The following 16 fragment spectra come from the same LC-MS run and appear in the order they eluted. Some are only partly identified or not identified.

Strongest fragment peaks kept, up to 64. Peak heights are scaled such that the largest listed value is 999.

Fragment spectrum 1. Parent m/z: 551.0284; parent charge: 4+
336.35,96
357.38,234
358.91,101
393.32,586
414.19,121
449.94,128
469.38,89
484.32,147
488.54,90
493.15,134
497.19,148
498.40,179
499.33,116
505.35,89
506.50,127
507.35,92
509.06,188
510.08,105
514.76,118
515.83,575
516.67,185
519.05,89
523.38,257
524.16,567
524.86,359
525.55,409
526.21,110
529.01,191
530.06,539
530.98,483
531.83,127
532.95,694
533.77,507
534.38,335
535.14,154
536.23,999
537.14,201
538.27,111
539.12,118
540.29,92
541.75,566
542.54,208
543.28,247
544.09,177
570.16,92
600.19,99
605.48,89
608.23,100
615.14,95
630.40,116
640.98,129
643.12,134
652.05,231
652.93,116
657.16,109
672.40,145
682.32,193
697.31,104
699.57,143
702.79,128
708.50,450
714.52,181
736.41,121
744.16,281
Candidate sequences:
1) RSVAHYALSDSPADHTGFLR isolated at M+1	0.70
2) DPRFPEIYPSITAGMGFFR	0.05
Neutral mass: 2200.084 Da (M+1 peak)
Fragment matches (first sequence):
b7++ 393.32
b4 414.19
y12++ 652.05
y13++ 708.50
y14++ 744.16

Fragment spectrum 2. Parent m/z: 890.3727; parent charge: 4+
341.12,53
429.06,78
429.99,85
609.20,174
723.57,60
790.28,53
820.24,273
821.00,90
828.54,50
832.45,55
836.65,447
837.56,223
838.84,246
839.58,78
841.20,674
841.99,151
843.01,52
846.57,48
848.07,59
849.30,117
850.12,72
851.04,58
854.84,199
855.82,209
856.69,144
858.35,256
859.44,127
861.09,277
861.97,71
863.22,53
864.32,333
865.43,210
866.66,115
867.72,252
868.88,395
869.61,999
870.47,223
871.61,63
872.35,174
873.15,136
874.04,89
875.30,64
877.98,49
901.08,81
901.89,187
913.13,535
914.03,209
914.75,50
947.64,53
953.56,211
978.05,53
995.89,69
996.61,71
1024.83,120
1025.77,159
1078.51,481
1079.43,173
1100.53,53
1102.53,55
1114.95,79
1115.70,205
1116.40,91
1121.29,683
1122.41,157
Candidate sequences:
1) VVQC[Carbamidomethyl]SQRPC[Carbamidomethyl]EDSC[Carbamidomethyl]QPGFSYVLH[Carbamidomethyl]EGEC[Carbamidomethyl]C[Carbamidomethyl]GR	0.25
Neutral mass: 3557.462 Da
Fragment matches:
b7++ 429.99
y15+++ 609.20
y14++ 864.32
y21+++ 868.88
y15++ 913.13
y23+++ 953.56
y26+++ 1078.51
y18++ 1100.53
b9 1115.70

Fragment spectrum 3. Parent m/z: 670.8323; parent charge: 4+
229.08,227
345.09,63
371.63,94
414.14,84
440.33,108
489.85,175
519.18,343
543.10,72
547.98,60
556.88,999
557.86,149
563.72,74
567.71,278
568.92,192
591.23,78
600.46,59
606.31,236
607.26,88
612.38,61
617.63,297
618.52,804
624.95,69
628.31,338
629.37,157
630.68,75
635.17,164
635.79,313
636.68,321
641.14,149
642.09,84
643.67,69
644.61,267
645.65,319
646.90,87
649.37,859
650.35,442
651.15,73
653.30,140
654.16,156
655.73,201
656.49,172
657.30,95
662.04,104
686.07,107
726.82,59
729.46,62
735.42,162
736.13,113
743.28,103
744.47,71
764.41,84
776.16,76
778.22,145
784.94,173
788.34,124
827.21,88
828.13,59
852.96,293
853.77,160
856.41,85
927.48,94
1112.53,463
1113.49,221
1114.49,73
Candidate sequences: no reliable match
Neutral mass: 2679.300 Da

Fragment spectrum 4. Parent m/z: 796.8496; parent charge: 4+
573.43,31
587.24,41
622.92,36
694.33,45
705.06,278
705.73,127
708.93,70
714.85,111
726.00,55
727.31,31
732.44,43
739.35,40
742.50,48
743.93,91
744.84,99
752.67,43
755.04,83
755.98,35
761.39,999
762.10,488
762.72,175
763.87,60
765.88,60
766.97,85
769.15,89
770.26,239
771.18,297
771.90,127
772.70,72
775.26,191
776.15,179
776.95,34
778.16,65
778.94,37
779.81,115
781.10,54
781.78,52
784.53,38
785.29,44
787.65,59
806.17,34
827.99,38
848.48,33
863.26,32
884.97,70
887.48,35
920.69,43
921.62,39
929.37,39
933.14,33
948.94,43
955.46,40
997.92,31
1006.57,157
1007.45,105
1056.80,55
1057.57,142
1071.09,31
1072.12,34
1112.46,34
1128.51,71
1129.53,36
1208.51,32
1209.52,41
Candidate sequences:
1) MHGLC[Carbamidomethyl]GIC[Carbamidomethyl]DEN[Deamidated]GANDFTLRDGTVTTDWK	0.90
Intensity explained: 8%
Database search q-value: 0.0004
Neutral mass: 3183.369 Da
Order not shown by the fragments: M1-I7, N11-A13, D15-K28
Fragment matches:
b7 769.15
y14++ 827.99
y15++ 884.97
b8 929.37
y18++ 1006.57
y19++ 1071.09
y20++ 1128.51

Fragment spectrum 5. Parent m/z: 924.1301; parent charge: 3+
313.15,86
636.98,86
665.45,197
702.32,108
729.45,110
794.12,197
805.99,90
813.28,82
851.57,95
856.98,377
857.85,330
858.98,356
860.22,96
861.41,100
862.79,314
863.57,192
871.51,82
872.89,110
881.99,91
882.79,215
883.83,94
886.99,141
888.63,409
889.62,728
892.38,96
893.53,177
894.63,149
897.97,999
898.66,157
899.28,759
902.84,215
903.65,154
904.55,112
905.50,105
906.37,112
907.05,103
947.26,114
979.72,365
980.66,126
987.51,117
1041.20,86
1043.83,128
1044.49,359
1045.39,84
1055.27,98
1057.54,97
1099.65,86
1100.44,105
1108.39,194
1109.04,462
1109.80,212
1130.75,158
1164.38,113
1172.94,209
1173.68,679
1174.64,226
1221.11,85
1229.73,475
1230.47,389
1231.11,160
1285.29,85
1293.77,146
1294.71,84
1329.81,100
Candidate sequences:
1) IAQLEEELEEEQGNTE[Carbamidomethyl]LINDRLK	0.45
2) IAQLEEELEEEQGNTELIND[Carbamidomethyl]RLK	0.25
Neutral mass: 2769.368 Da
Fragment matches (first sequence):
b3 313.15
y10++ 636.98
y11++ 665.45
y12++ 729.45
y13++ 794.12
b7 813.28
y21+++ 862.79
y7 871.51
y16++ 979.72
y17++ 1044.49
y8 1057.54
y18++ 1108.39
y19++ 1172.94
y20++ 1229.73
y21++ 1293.77
y11 1329.81

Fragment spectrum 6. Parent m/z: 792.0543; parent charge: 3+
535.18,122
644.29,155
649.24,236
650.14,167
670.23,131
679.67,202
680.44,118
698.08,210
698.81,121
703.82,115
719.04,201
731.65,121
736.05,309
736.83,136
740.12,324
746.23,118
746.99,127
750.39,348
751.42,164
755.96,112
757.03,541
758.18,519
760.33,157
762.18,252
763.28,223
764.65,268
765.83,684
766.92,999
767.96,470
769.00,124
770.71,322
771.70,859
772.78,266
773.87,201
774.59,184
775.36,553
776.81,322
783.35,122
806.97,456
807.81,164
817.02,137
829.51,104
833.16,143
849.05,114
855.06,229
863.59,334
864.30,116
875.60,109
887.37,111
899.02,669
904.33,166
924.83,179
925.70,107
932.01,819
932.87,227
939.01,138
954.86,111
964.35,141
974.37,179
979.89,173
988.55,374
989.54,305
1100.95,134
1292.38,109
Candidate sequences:
1) [Carbamidomethyl]-DKAPGQLEC[Carbamidomethyl]ETAIAALNSC[Carbamidomethyl]LR	0.65
Neutral mass: 2373.141 Da
Fragment matches:
y4 535.18
y5 649.24
b13++ 736.05
y13++ 740.12
y6 762.18
b14++ 771.70
b15++ 806.97
y7 833.16
b16++ 863.59
y8 904.33
y16++ 924.83

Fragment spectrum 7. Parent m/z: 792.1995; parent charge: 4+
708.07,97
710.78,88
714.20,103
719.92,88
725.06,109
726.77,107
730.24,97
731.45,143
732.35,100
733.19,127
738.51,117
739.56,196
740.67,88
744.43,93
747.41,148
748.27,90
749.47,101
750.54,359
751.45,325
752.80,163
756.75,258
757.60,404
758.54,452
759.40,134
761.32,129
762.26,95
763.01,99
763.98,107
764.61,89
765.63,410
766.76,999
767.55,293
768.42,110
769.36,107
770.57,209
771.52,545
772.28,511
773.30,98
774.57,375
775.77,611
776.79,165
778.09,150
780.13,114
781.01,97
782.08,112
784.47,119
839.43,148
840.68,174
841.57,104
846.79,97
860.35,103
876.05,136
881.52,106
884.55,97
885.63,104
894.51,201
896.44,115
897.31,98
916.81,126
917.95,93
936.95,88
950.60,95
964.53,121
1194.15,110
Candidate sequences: no reliable match
Neutral mass: 3164.769 Da

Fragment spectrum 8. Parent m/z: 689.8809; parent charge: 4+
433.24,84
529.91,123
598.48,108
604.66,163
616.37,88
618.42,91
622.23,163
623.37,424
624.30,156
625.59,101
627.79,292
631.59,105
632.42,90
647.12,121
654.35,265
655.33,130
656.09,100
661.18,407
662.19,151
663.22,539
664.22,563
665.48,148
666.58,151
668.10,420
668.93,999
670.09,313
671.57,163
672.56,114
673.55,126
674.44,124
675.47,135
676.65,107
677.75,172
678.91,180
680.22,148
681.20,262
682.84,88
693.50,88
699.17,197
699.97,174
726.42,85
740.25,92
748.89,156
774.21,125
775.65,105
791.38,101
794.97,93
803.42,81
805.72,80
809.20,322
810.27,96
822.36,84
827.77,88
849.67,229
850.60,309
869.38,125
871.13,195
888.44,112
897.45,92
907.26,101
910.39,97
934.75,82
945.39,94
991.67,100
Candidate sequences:
1) ELHIQ[Deamidated]GNRLTVLPPELGNLDLTGQK	0.25
2) ELHIQGNRLTVLPPELGNLDLTGQK isolated at M+1	0.25
3) ELHIQGN[Deamidated]RLTVLPPELGNLDLTGQK	0.20
4) ELHIQGNR[Deamidated]LTVLPPELGNLDLTGQK	0.05
Neutral mass: 2755.494 Da
Fragment matches (first sequence):
y4 433.24
b5 622.23
y6 661.18
y6 iso1 662.19
y7 774.21
b22+++ 809.20
y8 888.44
y9 945.39

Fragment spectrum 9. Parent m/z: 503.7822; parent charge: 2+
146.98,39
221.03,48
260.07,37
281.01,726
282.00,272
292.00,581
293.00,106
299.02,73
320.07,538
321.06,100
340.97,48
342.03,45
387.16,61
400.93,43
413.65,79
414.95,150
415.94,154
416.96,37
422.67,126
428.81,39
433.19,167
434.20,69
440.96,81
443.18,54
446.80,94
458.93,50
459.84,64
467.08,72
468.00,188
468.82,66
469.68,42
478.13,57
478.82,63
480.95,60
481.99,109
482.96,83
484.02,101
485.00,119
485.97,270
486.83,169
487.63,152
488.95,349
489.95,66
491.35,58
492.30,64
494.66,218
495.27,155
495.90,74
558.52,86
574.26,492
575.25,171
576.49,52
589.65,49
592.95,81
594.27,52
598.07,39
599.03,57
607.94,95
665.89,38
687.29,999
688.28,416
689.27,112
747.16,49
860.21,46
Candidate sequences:
1) D[Carbamidomethyl]FISNLLK	0.15
2) [Carbamidomethyl]-DFISNLLK	0.15
Neutral mass: 1005.550 Da
Fragment matches (first sequence):
y1 146.98
y2 260.07
a2 292.00
b2 320.07
b3-H2O 414.95
b3 433.19
b3 iso1 434.20
p-H2O++ 494.66
y5 574.26
y5 iso1 575.25
y6 687.29
y6 iso1 688.28
b6 747.16

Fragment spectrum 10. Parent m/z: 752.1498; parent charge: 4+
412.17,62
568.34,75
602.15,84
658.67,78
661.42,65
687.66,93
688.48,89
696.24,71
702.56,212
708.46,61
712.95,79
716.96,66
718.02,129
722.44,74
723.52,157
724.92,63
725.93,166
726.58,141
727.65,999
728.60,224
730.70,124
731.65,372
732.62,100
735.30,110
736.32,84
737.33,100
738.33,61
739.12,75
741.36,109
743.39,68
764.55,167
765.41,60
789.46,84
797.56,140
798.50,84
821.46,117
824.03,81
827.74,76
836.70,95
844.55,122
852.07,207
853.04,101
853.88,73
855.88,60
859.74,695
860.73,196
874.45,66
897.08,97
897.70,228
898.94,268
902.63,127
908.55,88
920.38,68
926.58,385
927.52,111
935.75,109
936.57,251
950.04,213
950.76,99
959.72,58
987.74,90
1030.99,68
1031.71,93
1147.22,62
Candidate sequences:
1) TGASIDAVTESGLTPLH[Carbamidomethyl]VASFMGHLPIVK	0.15
2) TGASIDAVTESGLTPLHVASFMGH[Carbamidomethyl]LPIVK	0.10
3) TGASIDAVTESGLTPLHVASFM[Carbamidomethyl]GHLPIVK	0.05
Neutral mass: 3004.570 Da
Fragment matches (first sequence):
b5-H2O 412.17
y21+++ 764.55
y22+++ 797.56
y23+++ 821.46
y15++ 852.07
y24+++ 859.74
y16++ 902.63
y26+++ 926.58
y27+++ or y17-H2O++ 950.04
y18++ 987.74
y19++ 1030.99

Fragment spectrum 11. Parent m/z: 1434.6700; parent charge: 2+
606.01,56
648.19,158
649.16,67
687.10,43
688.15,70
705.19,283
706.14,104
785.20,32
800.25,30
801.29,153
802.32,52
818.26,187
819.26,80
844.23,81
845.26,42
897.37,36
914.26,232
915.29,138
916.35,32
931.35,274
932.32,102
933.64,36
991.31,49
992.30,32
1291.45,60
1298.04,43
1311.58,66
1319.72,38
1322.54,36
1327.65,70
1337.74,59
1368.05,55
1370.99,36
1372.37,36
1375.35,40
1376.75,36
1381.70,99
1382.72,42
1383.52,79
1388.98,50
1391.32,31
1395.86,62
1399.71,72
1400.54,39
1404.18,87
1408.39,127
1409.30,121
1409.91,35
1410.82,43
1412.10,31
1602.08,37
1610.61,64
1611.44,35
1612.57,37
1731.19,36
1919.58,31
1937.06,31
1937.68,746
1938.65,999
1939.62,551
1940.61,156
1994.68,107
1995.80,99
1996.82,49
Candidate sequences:
1) [Carbamidomethyl]-SSEMNVLIPTEGGDFNEFPVPEQFK	0.35
Neutral mass: 2867.325 Da
Fragment matches:
b5 606.01
y5 648.19
y5 iso1 649.16
b6-H2O 687.10
b6-NH3 688.15
b6 705.19
b6 iso1 706.14
b7-H2O 800.25
b7-NH3 801.29
b7-NH3 iso1 802.32
b7 818.26
b7 iso1 819.26
y7 844.23
y7 iso1 845.26
b8-NH3 914.26
b8-NH3 iso1 915.29
b8 931.35
b8 iso1 932.32
y8 991.31
y8 iso1 992.30
y11 1381.70
y11 iso1 1382.72
y14 1610.61
y14 iso1 1611.44
y17 1937.68
y17 iso1 1938.65

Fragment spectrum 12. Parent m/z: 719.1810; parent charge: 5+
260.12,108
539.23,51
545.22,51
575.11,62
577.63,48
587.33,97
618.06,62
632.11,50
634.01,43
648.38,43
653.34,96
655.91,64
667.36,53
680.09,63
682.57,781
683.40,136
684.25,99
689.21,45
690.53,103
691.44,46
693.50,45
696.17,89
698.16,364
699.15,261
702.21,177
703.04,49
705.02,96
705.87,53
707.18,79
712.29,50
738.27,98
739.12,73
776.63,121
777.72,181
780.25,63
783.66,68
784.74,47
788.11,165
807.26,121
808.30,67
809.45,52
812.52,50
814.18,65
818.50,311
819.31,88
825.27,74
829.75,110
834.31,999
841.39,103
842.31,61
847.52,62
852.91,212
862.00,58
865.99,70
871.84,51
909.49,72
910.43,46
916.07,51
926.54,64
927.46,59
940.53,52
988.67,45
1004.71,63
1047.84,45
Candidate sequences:
1) ALHYGREC[Carbamidomethyl]AN[Deamidated]GYLELLDHVLLTLQKPNPDLK	0.75
2) ALHYGR[Deamidated]EC[Carbamidomethyl]ANGYLELLDHVLLTLQKPNPDLK	0.05
3) ALHYGREC[Carbamidomethyl]ANGYLELLDHVLLTLQKPNPDLK isolated at M+1	0.05
Neutral mass: 3590.869 Da
Fragment matches (first sequence):
y2 260.12
b10++ 587.33
y17+++ 653.34
y18+++ 696.17
b6 698.16
y20+++ 788.11
y21+++ 807.26
b14++ 818.50

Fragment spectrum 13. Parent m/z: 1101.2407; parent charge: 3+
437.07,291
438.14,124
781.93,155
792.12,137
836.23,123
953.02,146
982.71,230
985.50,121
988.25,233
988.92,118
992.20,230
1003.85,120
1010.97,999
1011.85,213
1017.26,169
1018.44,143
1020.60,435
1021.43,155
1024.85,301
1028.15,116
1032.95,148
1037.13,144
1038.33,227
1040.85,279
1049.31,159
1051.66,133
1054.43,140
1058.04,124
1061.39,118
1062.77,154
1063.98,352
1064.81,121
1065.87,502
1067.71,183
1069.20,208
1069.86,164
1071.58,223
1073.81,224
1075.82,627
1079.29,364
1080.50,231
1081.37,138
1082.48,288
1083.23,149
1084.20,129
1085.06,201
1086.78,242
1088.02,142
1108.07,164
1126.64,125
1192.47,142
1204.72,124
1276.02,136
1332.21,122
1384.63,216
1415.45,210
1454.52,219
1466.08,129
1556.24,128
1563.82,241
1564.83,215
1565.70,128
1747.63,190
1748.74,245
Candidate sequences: unassigned
Neutral mass: 3300.700 Da

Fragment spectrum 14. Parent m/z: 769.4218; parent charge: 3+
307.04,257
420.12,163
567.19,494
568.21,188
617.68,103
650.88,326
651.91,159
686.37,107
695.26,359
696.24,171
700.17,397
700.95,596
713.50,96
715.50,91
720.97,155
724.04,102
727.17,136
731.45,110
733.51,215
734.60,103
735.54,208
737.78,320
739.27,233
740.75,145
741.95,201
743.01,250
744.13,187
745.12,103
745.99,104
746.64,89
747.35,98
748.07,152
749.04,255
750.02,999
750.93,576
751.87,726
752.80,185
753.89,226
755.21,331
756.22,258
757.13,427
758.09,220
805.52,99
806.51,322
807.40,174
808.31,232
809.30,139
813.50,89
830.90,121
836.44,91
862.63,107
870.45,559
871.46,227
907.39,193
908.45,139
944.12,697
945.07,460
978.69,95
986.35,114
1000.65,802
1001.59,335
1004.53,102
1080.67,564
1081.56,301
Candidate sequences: not identified
Neutral mass: 2305.244 Da

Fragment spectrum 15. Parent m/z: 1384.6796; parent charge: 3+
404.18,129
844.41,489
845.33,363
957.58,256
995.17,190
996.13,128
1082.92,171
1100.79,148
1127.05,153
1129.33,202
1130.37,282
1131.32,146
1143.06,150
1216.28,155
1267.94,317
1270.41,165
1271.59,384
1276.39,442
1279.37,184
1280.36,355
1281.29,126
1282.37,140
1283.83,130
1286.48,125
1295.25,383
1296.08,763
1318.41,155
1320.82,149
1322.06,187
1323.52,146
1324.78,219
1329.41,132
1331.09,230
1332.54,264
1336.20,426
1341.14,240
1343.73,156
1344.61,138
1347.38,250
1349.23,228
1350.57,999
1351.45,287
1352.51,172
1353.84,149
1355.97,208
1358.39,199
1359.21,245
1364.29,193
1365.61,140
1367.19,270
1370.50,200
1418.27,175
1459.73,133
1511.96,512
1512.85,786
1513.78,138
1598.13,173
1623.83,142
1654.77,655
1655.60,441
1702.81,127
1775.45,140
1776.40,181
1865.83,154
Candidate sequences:
1) NNIEMVEEGISTC[Carbamidomethyl]ENLQDFLLSSNSLQQLPETIGSLK isolated at M+1	0.25
2) NNIEMVEEGISTC[Carbamidomethyl]ENLQDFLLSSN[Deamidated]SLQQLPETIGSLK	0.10
3) NNIEMVEEGISTC[Carbamidomethyl]ENLQDFLLSSNSLQ[Deamidated]QLPETIGSLK	0.05
4) NNIEMVEEGISTC[Carbamidomethyl]ENLQDFLLSSNSLQQ[Deamidated]LPETIGSLK	0.05
Neutral mass: 4151.017 Da (M+1 peak)
Fragment matches (first sequence):
y4 404.18
y8 844.41
y9 957.58
b10 1129.33
y22++ 1216.28
y27++ 1511.96
b28++ 1598.13
b29++ 1654.77
b30++ or b15-H2O 1702.81
y32++ 1775.45

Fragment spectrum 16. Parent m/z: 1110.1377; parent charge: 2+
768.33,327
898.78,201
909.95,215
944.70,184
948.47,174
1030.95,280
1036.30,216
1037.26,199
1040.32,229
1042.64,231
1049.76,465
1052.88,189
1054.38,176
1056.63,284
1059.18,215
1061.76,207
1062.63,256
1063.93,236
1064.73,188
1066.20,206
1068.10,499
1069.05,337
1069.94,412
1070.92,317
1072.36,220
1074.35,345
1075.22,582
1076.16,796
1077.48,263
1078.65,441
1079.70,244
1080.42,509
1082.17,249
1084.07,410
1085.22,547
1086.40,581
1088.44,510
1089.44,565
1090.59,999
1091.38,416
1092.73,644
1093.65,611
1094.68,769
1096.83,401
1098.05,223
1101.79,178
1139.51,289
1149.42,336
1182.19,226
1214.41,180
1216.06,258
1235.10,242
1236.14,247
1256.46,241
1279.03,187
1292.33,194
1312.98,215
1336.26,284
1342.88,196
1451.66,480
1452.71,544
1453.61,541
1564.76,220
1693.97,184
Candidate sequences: unidentified
Neutral mass: 2218.261 Da

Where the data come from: Digestion was done with trypsin. Fragmentation | CID. Expect fragment mass errors of up to 0.5 m/z.